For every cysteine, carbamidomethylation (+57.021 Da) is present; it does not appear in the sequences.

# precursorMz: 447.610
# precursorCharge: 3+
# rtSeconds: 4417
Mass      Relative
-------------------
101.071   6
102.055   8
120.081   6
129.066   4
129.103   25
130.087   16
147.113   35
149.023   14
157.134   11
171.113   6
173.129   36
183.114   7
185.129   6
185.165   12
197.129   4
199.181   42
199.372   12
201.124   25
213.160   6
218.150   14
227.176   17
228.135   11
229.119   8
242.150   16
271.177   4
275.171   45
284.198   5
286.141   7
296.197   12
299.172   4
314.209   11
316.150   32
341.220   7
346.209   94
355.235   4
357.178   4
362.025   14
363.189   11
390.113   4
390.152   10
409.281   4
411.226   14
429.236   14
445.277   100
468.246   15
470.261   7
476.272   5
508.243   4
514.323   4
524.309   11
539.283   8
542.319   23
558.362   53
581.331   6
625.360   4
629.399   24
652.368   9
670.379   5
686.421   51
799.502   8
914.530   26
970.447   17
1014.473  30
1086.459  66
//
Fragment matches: y1 +K (147.113) | y2 +A (218.150) | y3 +G (275.171) | y4 +A (346.209) | y5 +V (445.277) | y6 +L (558.362) | y7 +A (629.399) | y8 +G (686.421) | y9 +L (799.502) | y10 +D (914.530) | b2 +LL (227.176) | b3 +S (314.209) | b5 +LD (542.319) | y1-H2O (129.103) | y1-NH3 (130.087) | y2-NH3 (201.124) | b3-H2O (296.197) | b4-H2O (409.281) | b5-H2O (524.309) | a2 (199.181) | a5 (514.323) | internal GA-CO (101.071) | internal GA (129.066) | internal AL-CO (157.134) | internal LG (171.113) | internal AL (185.129) | internal LV-CO (185.165) | internal LV (213.160) | internal VAG (228.135) | internal LD (229.119) | internal LGA (242.150) | internal ALV (284.198) | internal DLG (286.141) | internal VAGA (299.172) | internal SLD (316.150) | internal GALV (341.220) | internal LGAL (355.235) | internal DLGA (357.178) | internal LSLD (429.236)
Proposed sequence: LLSLDLGALVAGAK
Estimated confidence: 99%
Modifications: none | Elemental formula: C61H109N15O18 | Bonds covered: 12 of 13 | Residues whose order the peaks leave open: none

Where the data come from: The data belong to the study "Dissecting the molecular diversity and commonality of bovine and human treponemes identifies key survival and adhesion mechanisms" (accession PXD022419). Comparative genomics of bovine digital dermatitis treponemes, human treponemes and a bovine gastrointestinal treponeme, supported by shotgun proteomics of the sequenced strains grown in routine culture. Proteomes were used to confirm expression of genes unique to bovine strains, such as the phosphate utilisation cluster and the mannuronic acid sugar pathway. Digested with trypsin. Instrument: Q Exactive.